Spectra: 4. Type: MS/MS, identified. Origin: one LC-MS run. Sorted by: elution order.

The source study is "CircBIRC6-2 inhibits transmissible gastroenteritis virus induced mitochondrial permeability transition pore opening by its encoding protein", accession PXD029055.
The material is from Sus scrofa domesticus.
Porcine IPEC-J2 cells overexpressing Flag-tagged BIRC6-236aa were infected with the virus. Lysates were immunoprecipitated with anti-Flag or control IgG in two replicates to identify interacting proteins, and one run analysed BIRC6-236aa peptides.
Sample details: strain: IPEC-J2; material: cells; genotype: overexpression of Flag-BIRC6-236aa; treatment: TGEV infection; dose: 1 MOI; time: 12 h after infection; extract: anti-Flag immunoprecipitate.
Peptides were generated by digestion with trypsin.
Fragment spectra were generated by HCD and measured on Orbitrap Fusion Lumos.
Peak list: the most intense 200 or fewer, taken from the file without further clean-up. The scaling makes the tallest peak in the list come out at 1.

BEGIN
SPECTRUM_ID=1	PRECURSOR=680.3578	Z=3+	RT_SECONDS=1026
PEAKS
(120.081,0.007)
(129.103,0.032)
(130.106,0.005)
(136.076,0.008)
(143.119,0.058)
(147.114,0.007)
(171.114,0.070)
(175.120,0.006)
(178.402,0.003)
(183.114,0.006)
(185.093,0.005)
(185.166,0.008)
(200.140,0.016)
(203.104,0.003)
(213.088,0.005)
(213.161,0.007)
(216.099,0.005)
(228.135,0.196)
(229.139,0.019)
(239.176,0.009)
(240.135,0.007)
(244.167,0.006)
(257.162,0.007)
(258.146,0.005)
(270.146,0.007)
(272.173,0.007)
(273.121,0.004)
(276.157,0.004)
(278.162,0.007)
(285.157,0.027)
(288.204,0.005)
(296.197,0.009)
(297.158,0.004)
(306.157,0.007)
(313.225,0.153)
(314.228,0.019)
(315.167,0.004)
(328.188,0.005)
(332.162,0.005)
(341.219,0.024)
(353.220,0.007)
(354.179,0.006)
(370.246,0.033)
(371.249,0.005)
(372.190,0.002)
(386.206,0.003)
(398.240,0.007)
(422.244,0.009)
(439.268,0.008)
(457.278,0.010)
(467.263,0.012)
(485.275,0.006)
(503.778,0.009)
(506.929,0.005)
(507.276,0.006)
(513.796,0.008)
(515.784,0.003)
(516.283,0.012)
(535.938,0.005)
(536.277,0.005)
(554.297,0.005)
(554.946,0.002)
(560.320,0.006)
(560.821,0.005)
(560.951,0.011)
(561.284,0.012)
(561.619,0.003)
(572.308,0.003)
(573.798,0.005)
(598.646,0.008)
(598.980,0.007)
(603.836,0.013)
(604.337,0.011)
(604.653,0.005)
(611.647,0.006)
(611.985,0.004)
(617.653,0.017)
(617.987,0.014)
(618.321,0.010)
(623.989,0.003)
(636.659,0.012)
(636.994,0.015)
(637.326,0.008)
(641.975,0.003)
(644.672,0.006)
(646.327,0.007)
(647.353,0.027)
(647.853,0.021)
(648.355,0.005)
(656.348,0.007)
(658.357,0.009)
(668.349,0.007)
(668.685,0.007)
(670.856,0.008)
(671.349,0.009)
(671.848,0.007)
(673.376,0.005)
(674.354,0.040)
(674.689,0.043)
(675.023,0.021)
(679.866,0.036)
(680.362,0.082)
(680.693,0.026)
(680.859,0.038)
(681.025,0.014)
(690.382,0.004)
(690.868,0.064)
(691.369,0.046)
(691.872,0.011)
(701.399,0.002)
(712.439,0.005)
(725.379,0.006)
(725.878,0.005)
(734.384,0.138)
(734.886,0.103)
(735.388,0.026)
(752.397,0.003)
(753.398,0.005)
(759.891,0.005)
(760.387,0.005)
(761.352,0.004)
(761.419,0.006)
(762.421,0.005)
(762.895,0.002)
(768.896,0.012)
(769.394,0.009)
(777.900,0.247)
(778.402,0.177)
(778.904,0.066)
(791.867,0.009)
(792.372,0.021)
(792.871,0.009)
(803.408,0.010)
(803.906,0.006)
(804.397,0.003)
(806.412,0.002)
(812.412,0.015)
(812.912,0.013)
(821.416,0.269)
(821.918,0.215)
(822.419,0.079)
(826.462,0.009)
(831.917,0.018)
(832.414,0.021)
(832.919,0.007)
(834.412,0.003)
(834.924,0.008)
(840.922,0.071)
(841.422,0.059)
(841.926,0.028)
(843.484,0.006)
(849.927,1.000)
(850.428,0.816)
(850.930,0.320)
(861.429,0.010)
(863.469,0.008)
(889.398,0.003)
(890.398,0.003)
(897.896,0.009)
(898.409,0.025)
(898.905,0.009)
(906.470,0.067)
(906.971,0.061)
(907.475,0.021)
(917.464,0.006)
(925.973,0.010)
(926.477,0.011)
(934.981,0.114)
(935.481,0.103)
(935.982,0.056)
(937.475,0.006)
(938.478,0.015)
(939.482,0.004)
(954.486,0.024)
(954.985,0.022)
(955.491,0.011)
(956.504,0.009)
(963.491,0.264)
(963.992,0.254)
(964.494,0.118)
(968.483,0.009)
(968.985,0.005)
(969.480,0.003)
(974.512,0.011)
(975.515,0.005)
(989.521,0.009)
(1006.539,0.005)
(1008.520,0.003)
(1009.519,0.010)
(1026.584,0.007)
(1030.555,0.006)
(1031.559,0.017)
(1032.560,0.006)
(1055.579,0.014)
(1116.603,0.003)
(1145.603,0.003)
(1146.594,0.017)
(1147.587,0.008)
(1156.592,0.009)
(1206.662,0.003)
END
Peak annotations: 136.076 Imm-Y, 143.119 a2, 171.114 b2, 175.120 y1, 200.140 a3, 228.135 b3, 229.139 b3 M+1, 240.135 LGS-H2O internal, 258.146 LGS internal, 272.173 y2, 285.157 GGLG internal, 313.225 a4, 314.228 a4 M+1, 315.167 GLGS internal, 328.188 y6-H2O++, 341.219 b4, 370.246 a5, 371.249 a5 M+1, 398.240 b5, 422.244 y8++, 457.278 a6, 467.263 b6-H2O, 485.275 b6, 503.778 y9++, 554.297 b7-H2O, 560.320 y10++, 560.821 y10++ M+1, 572.308 b7, 603.836 y11++, 604.337 y11++ M+1, 604.653 y18+++, 647.353 y12++, 647.853 y12++ M+1, 648.355 y12++ M+2, 656.348 y6-NH3, 673.376 y6, 674.354 precursor-H2O+++, 674.689 precursor-H2O+++ M+1, 675.023 precursor-H2O+++ M+2, 680.362 precursor+++, 680.693 precursor+++ M+1, 681.025 precursor+++ M+2, 690.868 y13++, 691.369 y13++ M+1, 691.872 y13++ M+2, 725.379 y14-H2O++, 725.878 y14-H2O++ M+1, 734.384 y14++, 734.886 y14++ M+1, 735.388 y14++ M+2, 768.896 y15-H2O++, 769.394 y15-H2O++ M+1, 777.900 y15++, 778.402 y15++ M+1, 778.904 y15++ M+2, 812.412 y16-H2O++, 812.912 y16-H2O++ M+1, 821.416 y16++, 821.918 y16++ M+1, 822.419 y16++ M+2, 826.462 y8-NH3, 840.922 y17-H2O++, 841.422 y17-H2O++ M+1, 841.926 y17-H2O++ M+2, 843.484 y8, 849.927 y17++, 850.428 y17++ M+1, 850.930 y17++ M+2, 906.470 y18++, 906.971 y18++ M+1, 907.475 y18++ M+2, 925.973 y19-H2O++, 926.477 y19-H2O++ M+1, 934.981 y19++, 935.481 y19++ M+1, 935.982 y19++ M+2, 954.486 y20-H2O++, 954.985 y20-H2O++ M+1, 955.491 y20-H2O++ M+2, 963.491 y20++, 963.992 y20++ M+1, 964.494 y20++ M+2, 989.521 y9-NH3, 1006.539 y9, 1206.662 y11
Hits:
1) LGGLGSSSSSSLYGLSASRPR, probability 0.99

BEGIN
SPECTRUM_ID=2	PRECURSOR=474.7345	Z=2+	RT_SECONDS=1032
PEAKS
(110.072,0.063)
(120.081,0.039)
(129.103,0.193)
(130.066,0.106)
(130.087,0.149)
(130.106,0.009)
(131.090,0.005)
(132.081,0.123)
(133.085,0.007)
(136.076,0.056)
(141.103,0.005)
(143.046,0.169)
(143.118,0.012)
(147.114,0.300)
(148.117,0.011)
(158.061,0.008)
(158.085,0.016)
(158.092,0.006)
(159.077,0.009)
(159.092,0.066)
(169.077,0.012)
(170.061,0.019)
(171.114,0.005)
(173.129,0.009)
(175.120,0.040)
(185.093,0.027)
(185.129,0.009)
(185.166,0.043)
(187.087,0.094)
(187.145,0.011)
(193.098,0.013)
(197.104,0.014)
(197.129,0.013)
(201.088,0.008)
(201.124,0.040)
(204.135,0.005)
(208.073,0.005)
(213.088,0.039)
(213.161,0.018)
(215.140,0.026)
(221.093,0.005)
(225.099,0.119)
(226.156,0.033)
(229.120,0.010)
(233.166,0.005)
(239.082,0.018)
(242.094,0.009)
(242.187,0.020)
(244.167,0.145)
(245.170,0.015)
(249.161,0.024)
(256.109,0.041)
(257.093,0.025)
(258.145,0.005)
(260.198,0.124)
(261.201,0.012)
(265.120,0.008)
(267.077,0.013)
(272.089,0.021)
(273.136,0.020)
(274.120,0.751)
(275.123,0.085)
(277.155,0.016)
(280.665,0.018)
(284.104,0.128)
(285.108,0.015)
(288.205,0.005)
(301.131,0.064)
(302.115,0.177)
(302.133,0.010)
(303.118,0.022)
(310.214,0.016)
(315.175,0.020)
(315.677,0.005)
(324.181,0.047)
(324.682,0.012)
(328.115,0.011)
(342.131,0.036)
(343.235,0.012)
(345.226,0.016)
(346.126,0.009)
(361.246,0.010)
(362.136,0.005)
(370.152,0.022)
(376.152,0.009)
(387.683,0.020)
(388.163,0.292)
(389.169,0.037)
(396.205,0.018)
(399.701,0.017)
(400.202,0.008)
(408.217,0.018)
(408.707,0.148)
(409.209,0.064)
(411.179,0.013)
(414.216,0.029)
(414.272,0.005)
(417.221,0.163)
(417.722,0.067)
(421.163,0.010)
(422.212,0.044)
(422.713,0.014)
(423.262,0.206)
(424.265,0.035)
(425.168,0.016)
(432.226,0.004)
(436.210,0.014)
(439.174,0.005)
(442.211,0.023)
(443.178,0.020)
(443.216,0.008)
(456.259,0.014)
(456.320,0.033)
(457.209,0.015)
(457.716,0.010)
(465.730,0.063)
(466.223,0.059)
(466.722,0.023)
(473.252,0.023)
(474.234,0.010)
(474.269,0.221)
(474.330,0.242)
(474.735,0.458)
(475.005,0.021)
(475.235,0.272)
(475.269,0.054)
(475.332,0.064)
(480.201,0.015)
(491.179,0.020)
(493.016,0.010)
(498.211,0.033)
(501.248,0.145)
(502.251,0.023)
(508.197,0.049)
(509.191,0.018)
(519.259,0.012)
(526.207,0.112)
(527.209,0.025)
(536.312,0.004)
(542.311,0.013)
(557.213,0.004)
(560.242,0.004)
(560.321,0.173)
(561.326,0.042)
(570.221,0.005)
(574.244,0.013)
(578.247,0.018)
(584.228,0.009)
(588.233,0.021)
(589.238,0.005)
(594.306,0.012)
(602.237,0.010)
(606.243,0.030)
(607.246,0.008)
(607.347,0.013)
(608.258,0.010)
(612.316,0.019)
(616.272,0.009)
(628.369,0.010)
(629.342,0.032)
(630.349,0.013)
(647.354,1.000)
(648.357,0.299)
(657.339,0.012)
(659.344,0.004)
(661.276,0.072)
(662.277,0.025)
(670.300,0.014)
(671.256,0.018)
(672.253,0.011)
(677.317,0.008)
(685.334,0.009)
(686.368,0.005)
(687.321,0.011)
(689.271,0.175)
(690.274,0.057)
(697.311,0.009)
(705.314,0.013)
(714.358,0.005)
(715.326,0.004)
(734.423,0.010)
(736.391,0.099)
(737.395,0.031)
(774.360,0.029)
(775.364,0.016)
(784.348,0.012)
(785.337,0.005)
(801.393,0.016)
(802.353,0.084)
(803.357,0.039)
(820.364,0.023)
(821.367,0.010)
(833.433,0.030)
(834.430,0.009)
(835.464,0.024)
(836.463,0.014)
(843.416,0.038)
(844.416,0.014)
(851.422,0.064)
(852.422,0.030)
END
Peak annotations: 110.072 Imm-H, 129.103 y1-H2O, 130.087 y1-NH3, 130.106 y1-H2O M+1, 131.090 y1-NH3 M+1, 136.076 Imm-Y, 147.114 y1, 148.117 y1 M+1, 159.092 Imm-W, 197.104 SH-CO internal, 225.099 SH internal, 242.187 y2-H2O, 249.161 YL-CO internal, 260.198 y2, 261.201 y2 M+1, 273.136 HY-CO internal, 274.120 a2, 275.123 a2 M+1, 277.155 YL internal, 280.665 y4++, 284.104 b2-H2O, 285.108 b2-H2O M+1, 301.131 HY internal, 302.115 b2, 302.133 HY internal M+1, 303.118 b2 M+1, 315.175 y5-H2O++, 315.677 y5-H2O++ M+1, 324.181 y5++, 324.682 y5++ M+1, 370.152 SHY-H2O internal, 388.163 SHY internal, 389.169 SHY internal M+1, 408.217 y6-H2O++, 408.707 y6-NH3++, 409.209 y6-NH3++ M+1, 411.179 WSH internal, 414.216 HYL internal, 417.221 y6++, 417.722 y6++ M+1, 423.262 y3, 424.265 y3 M+1, 465.730 precursor-H2O++, 466.223 precursor-NH3++, 466.722 precursor-NH3++ M+1, 474.735 precursor++, 475.235 precursor++ M+1, 498.211 a4, 501.248 SHYL internal, 502.251 SHYL internal M+1, 508.197 b4-H2O, 526.207 b4, 527.209 b4 M+1, 542.311 y4-H2O, 560.321 y4, 561.326 y4 M+1, 574.244 WSHY internal, 629.342 y5-H2O, 630.349 y5-H2O M+1, 647.354 y5, 648.357 y5 M+1, 661.276 a5, 662.277 a5 M+1, 671.256 b5-H2O, 672.253 b5-H2O M+1, 689.271 b5, 690.274 b5 M+1, 774.360 a6, 775.364 a6 M+1, 784.348 b6-H2O, 802.353 b6, 803.357 b6 M+1, 833.433 y6, 834.430 y6 M+1
Hits:
1) DWSHYLK, probability 0.99

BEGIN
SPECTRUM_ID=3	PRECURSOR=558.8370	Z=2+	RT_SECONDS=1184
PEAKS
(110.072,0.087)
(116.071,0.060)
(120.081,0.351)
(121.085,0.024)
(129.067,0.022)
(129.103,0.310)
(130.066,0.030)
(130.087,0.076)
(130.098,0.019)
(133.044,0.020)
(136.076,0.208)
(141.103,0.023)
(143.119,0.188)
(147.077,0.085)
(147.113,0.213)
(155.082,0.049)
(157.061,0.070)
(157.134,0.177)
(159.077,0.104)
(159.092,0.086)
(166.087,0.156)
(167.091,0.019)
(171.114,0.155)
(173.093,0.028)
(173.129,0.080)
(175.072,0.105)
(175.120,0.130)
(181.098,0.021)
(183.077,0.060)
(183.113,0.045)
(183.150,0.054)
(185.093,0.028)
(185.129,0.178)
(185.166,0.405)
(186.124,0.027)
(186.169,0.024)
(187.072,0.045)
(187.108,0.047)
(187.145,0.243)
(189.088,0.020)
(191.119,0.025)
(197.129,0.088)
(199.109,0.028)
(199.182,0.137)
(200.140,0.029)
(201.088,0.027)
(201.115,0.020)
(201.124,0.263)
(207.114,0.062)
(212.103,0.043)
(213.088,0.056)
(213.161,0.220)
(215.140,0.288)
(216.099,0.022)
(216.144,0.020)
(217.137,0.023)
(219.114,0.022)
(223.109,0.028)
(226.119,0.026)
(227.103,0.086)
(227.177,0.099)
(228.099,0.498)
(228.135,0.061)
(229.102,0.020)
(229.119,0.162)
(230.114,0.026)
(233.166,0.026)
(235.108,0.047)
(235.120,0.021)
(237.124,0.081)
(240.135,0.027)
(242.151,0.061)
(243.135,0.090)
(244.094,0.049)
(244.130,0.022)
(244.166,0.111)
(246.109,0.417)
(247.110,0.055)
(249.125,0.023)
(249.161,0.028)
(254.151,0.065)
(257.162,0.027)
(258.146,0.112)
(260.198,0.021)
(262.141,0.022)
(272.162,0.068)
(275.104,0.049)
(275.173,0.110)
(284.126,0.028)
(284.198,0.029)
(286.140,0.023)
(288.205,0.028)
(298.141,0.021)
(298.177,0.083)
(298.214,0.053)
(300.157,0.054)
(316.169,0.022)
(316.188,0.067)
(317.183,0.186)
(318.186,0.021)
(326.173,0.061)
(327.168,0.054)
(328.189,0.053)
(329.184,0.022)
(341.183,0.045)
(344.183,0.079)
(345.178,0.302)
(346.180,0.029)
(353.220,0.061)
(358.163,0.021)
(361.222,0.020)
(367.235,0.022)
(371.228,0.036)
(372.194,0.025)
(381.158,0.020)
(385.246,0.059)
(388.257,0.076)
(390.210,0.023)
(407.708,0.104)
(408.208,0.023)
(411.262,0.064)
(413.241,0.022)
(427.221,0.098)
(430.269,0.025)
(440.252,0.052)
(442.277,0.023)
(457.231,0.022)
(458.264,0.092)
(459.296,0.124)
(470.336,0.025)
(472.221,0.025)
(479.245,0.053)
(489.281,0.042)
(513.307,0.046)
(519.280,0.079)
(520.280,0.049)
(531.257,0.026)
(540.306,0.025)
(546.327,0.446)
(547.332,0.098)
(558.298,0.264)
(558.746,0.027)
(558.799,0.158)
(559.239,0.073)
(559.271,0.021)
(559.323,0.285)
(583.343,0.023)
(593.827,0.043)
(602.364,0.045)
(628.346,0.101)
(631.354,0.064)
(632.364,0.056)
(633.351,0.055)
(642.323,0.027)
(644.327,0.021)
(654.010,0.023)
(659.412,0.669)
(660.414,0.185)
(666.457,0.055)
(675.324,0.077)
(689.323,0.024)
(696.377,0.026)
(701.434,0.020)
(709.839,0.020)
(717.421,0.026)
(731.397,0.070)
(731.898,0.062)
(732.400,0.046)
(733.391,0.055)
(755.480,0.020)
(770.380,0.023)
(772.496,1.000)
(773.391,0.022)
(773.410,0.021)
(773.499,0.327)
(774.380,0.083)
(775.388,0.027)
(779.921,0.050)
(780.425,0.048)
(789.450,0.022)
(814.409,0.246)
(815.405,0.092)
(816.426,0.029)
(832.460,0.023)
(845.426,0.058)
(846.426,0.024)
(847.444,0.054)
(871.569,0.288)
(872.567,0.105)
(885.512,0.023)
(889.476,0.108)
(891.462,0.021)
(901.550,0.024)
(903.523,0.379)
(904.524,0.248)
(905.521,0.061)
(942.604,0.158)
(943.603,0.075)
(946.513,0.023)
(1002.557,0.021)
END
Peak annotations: 129.103 y1-H2O, 130.087 y1-NH3, 147.077 a2, 147.113 y1, 157.061 b2-H2O, 175.072 b2, 228.099 b3-H2O, 229.102 b3-H2O M+1, 246.109 b3, 254.151 LSA-H2O internal, 257.162 y2-H2O, 258.146 y2-NH3, 272.162 LSA internal, 275.173 y2, 284.198 AVL internal, 317.183 a4, 318.186 a4 M+1, 327.168 b4-H2O, 345.178 b4, 346.180 b4 M+1, 371.228 y3-NH3, 385.246 LLSA internal, 388.257 y3, 430.269 a5, 440.252 b5-H2O, 458.264 b5, 459.296 y4, 546.327 y5, 547.332 y5 M+1, 659.412 y6, 660.414 y6 M+1, 772.496 y7, 773.499 y7 M+1, 871.569 y8, 872.567 y8 M+1, 942.604 y9, 943.603 y9 M+1
Hits:
1) SSAVLLSALQK, probability 0.99

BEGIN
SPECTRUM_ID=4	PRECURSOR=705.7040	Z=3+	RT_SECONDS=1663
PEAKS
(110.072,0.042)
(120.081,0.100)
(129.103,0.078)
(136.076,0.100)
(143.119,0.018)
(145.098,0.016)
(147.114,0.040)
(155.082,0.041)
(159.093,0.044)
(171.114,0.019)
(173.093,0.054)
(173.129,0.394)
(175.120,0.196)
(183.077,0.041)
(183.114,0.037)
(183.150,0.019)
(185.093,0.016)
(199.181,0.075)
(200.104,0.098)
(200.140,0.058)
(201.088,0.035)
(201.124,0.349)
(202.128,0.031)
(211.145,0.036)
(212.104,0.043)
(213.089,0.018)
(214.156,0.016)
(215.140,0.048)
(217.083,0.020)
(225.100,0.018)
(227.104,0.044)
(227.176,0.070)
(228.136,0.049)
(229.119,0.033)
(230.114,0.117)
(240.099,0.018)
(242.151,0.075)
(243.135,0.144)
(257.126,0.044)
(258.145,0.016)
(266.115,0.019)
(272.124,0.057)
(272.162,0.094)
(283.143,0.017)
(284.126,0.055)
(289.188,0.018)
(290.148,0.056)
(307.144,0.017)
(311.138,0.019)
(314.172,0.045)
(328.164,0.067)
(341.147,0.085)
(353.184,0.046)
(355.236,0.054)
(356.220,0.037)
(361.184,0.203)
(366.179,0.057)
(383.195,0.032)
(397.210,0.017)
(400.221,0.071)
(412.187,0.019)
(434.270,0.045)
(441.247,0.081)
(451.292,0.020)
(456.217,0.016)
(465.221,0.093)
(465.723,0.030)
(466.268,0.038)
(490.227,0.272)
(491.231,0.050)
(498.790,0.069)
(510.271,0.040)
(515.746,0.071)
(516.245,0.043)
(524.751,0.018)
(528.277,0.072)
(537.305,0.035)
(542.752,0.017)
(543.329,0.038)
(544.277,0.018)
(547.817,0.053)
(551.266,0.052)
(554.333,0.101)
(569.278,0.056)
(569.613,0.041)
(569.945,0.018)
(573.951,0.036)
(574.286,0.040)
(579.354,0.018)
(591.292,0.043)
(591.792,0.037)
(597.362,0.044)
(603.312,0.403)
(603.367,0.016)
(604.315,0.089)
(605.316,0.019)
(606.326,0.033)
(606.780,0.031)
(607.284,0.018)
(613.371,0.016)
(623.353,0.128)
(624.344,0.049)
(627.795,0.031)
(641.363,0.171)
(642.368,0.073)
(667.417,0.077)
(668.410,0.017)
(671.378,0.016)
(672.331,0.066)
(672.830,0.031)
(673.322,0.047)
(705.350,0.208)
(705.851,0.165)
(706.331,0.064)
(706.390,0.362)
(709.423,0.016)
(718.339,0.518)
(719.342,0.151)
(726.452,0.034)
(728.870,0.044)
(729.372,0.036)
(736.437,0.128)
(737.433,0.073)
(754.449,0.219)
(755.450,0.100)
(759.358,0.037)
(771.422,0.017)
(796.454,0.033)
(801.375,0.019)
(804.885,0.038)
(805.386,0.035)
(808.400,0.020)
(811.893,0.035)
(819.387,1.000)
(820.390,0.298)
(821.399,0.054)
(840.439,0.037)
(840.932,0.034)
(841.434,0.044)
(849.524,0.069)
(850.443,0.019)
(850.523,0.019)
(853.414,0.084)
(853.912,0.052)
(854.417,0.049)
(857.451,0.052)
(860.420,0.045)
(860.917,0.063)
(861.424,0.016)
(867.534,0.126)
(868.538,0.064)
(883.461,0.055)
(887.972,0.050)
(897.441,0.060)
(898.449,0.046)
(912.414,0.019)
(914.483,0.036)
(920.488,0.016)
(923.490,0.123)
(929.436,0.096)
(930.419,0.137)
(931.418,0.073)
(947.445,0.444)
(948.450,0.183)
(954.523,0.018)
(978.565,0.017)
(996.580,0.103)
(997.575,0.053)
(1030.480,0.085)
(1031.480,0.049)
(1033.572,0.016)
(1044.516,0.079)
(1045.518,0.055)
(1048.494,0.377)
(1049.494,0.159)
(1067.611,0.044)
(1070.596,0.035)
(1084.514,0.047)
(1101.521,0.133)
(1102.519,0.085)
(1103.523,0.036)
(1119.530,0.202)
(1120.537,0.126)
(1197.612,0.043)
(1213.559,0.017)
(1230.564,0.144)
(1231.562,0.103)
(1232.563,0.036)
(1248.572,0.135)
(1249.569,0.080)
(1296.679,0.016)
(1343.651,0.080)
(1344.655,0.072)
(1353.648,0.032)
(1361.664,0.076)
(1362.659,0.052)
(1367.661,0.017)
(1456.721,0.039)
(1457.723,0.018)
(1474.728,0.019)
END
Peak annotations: 145.098 AT-CO internal, 155.082 AT-H2O internal, 173.093 AT internal, 173.129 a2, 175.120 y1, 183.077 EA-H2O internal, 183.114 b2-H2O, 199.181 LL-CO internal, 200.104 AQ internal, 201.088 EA internal, 201.124 b2, 202.128 b2 M+1, 212.104 TQ-H2O internal, 214.156 QL-CO internal, 215.140 LE-CO internal, 217.083 TD internal, 227.176 LL internal, 229.119 DL internal, 230.114 TQ internal, 242.151 QL internal, 243.135 LE internal, 257.126 QQ internal, 272.162 b3, 290.148 y2, 314.172 LEA internal, 328.164 AQQ internal, 355.236 QLL internal, 356.220 LLE internal, 361.184 y3, 383.195 b4-NH3, 400.221 b4, 441.247 LAQQ internal, 465.221 y8-H2O++, 465.723 y8-H2O++ M+1, 490.227 y4, 491.231 y4 M+1, 510.271 b5-H2O, 515.746 y9-H2O++, 516.245 y9-H2O++ M+1, 524.751 y9++, 528.277 b5, 551.266 y10-H2O++, 603.312 y5, 604.315 y5 M+1, 605.316 y5 M+2, 613.371 a6, 623.353 b6-H2O, 624.344 b6-NH3, 641.363 b6, 642.368 b6 M+1, 672.331 y12-H2O++, 672.830 y12-H2O++ M+1, 718.339 y6, 719.342 y6 M+1, 726.452 a7, 728.870 y13-H2O++, 729.372 y13-H2O++ M+1, 736.437 b7-H2O, 737.433 b7-H2O M+1, 754.449 b7, 755.450 b7 M+1, 801.375 y7-H2O, 819.387 y7, 820.390 y7 M+1, 821.399 y7 M+2, 849.524 b8-H2O, 850.523 b8-H2O M+1, 867.534 b8, 868.538 b8 M+1, 929.436 y8-H2O, 930.419 y8-NH3, 931.418 y8-NH3 M+1, 947.445 y8, 948.450 y8 M+1, 978.565 b9-H2O, 996.580 b9, 1030.480 y9-H2O, 1031.480 y9-H2O M+1, 1048.494 y9, 1049.494 y9 M+1, 1067.611 b10, 1101.521 y10-H2O, 1102.519 y10-H2O M+1, 1103.523 y10-H2O M+2, 1119.530 y10, 1120.537 y10 M+1, 1230.564 y11-H2O, 1231.562 y11-H2O M+1, 1232.563 y11-H2O M+2, 1248.572 y11, 1249.569 y11 M+1, 1343.651 y12-H2O, 1344.655 y12-H2O M+1, 1361.664 y12, 1362.659 y12 M+1, 1456.721 y13-H2O, 1457.723 y13-H2O M+1
Hits:
1) SLAQQLLLEATQTDLEADR, probability 0.99